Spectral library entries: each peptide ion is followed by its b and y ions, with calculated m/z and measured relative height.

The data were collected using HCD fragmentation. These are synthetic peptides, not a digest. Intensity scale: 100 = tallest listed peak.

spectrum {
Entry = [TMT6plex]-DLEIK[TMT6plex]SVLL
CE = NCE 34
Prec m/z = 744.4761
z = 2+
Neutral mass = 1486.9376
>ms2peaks
345.197 : 33 [b1]
458.281 : 12 [b2]
529.337 : 29 [b5++]
572.853 : 54 [b6++]
587.324 : 34 [b3]
622.387 : 100 [b7++]
678.929 : 79 [b8++]
700.408 : 14 [b4]
788.544 : 12 [y5]
901.628 : 7 [y6]
1030.671 : 6 [y7]
1143.755 : 8 [y8]
}

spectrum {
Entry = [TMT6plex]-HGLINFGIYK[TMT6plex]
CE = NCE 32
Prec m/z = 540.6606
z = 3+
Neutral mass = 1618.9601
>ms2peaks
212.629 : 1 [b2++]
269.171 : 7 [b3++]
270.173 : 4 [y2++]
325.713 : 11 [b4++]
326.715 : 2 [y3++]
367.229 : 5 [b1]
376.276 : 32 [y1]
382.734 : 47 [b5++]
424.251 : 10 [b2]
456.269 : 16 [b6++]
484.779 : 27 [b7++]
485.782 : 4 [y6++]
537.335 : 38 [b3]
539.339 : 100 [y2]
650.419 : 20 [b4]
652.423 : 17 [y3]
709.445 : 35 [y4]
764.462 : 21 [b5]
856.513 : 6 [y5]
911.530 : 2 [b6]
968.552 : 14 [b7]
970.556 : 4 [y6]
1081.636 : 1 [b8]
}

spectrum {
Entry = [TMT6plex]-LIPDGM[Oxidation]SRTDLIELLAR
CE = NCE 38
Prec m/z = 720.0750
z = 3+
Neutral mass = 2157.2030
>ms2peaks
175.119 : 64 [y1]
246.156 : 8 [y2]
343.254 : 78 [b1]
359.240 : 10 [y3]
456.338 : 100 [b2]
472.324 : 32 [y4]
558.308 : 2 [b8++]
600.359 : 28 [y10++]
601.367 : 24 [y5]
643.875 : 30 [y11++]
666.345 : 16 [b10++]
668.418 : 84 [b4]
722.887 : 12 [b11++]
725.440 : 18 [b5]
745.903 : 34 [y13++]
779.429 : 12 [b12++]
803.417 : 2 [y14++]
827.535 : 52 [y7]
843.950 : 28 [b13++]
851.943 : 10 [y15++]
900.492 : 14 [b14++]
908.485 : 4 [y16++]
942.562 : 18 [y8]
1043.609 : 20 [y9]
}

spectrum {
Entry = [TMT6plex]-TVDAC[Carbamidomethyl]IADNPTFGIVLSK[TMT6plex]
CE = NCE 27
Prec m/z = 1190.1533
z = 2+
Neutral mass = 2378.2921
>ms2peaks
331.218 : 15 [b1]
376.276 : 27 [y1]
430.286 : 23 [b2]
463.308 : 46 [y2]
545.313 : 100 [b3]
576.392 : 45 [y3]
616.350 : 21 [b4]
675.460 : 34 [y4]
776.381 : 23 [b5]
788.544 : 7 [y5]
845.566 : 34 [y6]
889.465 : 35 [b6]
960.502 : 26 [b7]
992.634 : 12 [y7]
1075.529 : 100 [b8]
1093.682 : 4 [y8]
1304.778 : 56 [y10]
1387.672 : 5 [b11]
1419.804 : 10 [y11]
1490.842 : 14 [y12]
1534.741 : 5 [b12]
1603.926 : 5 [y13]
1704.846 : 4 [b14]
1763.956 : 2 [y14]
1803.915 : 4 [b15]
1834.993 : 9 [y15]
}

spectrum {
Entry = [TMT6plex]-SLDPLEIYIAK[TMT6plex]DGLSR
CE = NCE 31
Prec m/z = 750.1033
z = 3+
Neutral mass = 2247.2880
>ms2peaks
175.119 : 10 [y1]
262.151 : 2 [y2]
317.202 : 6 [b1]
430.286 : 4 [b2]
432.257 : 60 [y4]
488.293 : 2 [y7++]
544.835 : 4 [y8++]
545.313 : 79 [b3]
626.367 : 5 [y9++]
642.366 : 3 [b4]
682.909 : 15 [y10++]
747.430 : 4 [y11++]
755.450 : 5 [b5]
803.972 : 1 [y12++]
851.513 : 7 [b11++]
852.498 : 100 [y13++]
884.493 : 19 [b6]
904.541 : 4 [y6]
909.027 : 76 [b12++]
910.012 : 32 [y14++]
937.537 : 3 [b13++]
966.554 : 5 [y15++]
975.578 : 9 [y7]
994.079 : 4 [b14++]
997.577 : 9 [b7]
1037.595 : 13 [b15++]
1088.662 : 5 [y8]
1160.640 : 5 [b8]
1251.726 : 6 [y9]
1344.761 : 2 [b10]
1364.810 : 2 [y10]
}

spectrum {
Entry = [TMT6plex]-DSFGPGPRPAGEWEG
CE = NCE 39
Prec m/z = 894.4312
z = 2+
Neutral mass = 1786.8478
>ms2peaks
345.197 : 100 [b1]
391.161 : 4 [y3]
432.229 : 43 [b2]
522.277 : 18 [b8++]
570.804 : 3 [b9++]
579.298 : 29 [b3]
606.322 : 2 [b10++]
634.833 : 4 [b11++]
636.319 : 51 [b4]
699.354 : 24 [b12++]
733.372 : 7 [b5]
745.315 : 18 [y7]
790.393 : 33 [b6]
792.394 : 6 [b13++]
856.915 : 7 [b14++]
887.446 : 5 [b7]
1043.547 : 3 [b8]
1055.490 : 4 [y10]
1152.543 : 14 [y11]
1209.565 : 19 [y12]
1356.633 : 10 [y13]
1443.665 : 36 [y14]
}

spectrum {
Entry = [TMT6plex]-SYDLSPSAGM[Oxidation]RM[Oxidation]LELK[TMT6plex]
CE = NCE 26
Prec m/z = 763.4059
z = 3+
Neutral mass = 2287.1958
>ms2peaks
317.202 : 17 [b1]
376.276 : 27 [y1]
439.765 : 2 [y5++]
480.266 : 9 [b2]
489.360 : 29 [y2]
517.815 : 2 [y6++]
591.333 : 2 [y7++]
595.292 : 100 [b3]
618.402 : 12 [y3]
705.848 : 11 [b11++]
708.377 : 19 [b4]
731.486 : 11 [y4]
747.404 : 14 [y11++]
779.366 : 3 [b12++]
790.921 : 13 [y12++]
795.409 : 28 [b5]
847.463 : 71 [y13++]
878.522 : 6 [y5]
900.429 : 14 [b14++]
904.976 : 6 [y14++]
956.971 : 5 [b15++]
979.493 : 5 [b7]
986.508 : 9 [y15++]
1050.531 : 6 [b8]
1107.552 : 3 [b9]
}

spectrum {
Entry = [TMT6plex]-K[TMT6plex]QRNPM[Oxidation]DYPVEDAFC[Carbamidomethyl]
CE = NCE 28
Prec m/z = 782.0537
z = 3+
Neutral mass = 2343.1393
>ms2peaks
179.048 : 100 [y1]
326.117 : 69 [y2]
397.154 : 4 [y3]
436.298 : 1 [b3++]
493.319 : 3 [b4++]
615.363 : 2 [b6++]
641.224 : 3 [y5]
672.877 : 49 [b7++]
754.408 : 24 [b8++]
802.935 : 3 [b9++]
837.345 : 4 [y7]
852.469 : 19 [b10++]
916.990 : 13 [b11++]
974.504 : 50 [b12++]
985.631 : 1 [b4]
1000.408 : 5 [y8]
1010.022 : 85 [b13++]
1083.556 : 37 [b14++]
1344.746 : 1 [b7]
}

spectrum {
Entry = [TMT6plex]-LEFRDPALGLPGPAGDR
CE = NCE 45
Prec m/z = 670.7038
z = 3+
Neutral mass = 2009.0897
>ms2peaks
175.119 : 100 [y1]
258.132 : 10 [y5++]
290.146 : 4 [y2]
335.169 : 6 [y7++]
343.254 : 29 [b1]
347.167 : 10 [y3]
388.237 : 22 [b4++]
418.204 : 11 [y4]
445.750 : 42 [b5++]
472.297 : 59 [b2]
515.257 : 22 [y5]
529.795 : 11 [b7++]
572.279 : 35 [y6]
586.337 : 7 [b8++]
614.848 : 37 [b9++]
619.365 : 22 [b3]
669.331 : 76 [y7]
671.390 : 11 [b10++]
696.373 : 1 [y14++]
719.916 : 3 [b11++]
748.427 : 8 [b12++]
769.907 : 4 [y15++]
775.466 : 5 [b4]
782.416 : 5 [y8]
834.429 : 1 [y16++]
839.437 : 26 [y9]
890.493 : 10 [b5]
918.496 : 2 [b16++]
952.521 : 13 [y10]
987.546 : 3 [b6]
1023.558 : 6 [y11]
1058.583 : 3 [b7]
1120.611 : 47 [y12]
1171.667 : 2 [b8]
1228.689 : 10 [b9]
1235.638 : 3 [y13]
1341.773 : 2 [b10]
}

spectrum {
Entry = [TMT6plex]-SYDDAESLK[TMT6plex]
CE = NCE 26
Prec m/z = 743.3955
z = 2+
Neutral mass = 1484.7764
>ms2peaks
317.202 : 8 [b1]
376.276 : 23 [y1]
480.266 : 6 [b2]
489.360 : 6 [y2]
576.392 : 36 [y3]
595.292 : 74 [b3]
705.434 : 7 [y4]
710.319 : 100 [b4]
776.472 : 90 [y5]
781.357 : 6 [b5]
891.498 : 67 [y6]
910.399 : 29 [b6]
997.431 : 15 [b7]
1006.525 : 7 [y7]
1110.515 : 16 [b8]
1169.589 : 13 [y8]
}